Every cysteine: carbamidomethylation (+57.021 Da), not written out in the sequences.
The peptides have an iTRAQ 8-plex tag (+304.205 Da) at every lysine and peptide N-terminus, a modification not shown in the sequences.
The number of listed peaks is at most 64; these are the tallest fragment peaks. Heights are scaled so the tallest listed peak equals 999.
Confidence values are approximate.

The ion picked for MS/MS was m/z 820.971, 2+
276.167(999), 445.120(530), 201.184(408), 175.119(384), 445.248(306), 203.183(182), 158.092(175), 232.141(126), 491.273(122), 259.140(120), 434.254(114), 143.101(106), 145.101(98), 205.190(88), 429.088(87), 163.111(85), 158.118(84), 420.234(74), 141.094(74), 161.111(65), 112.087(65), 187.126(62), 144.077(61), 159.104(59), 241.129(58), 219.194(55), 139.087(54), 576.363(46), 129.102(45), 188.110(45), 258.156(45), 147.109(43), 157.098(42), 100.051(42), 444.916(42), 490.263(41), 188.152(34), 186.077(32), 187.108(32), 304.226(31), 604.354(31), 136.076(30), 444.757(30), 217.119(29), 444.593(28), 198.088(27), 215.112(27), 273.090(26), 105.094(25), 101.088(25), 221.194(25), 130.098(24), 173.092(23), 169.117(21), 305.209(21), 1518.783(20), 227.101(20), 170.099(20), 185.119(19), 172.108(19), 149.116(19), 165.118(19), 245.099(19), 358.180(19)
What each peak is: [(175.119, "y1"), (276.167, "y2"), (490.263, "y4"), (434.254, "b1"), (491.273, "b2"), (604.354, "b3"), (158.092, "y1-NH3"), (258.156, "y2-H2O"), (259.140, "y2-NH3"), (112.087, "R-NH3 immonium"), (305.209, "tag ion")]
Sequence: EGLKDVDTR (prob. 99%)
Modified residues: only the fixed ones | Formula: C56[13C]14H121N19[15N]2O23 | Monoisotopic mass: 1639.9355 Da | Matched intensity: 37% | From protein: Iron-sulfur clusters transporter ABCB7, mitochondrial (Abcb7, Q704E8) | Position in protein: 110-118 | Stretches of unproven order: K4-D5, V6-D7

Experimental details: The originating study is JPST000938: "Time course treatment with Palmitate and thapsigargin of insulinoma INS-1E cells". The sample derives from Rattus rattus. Sample conditions: material: INS-1E insulinoma cells; strain: INS-1E. Digestion enzyme: trypsin. Measured on LTQ Orbitrap Velos (HCD).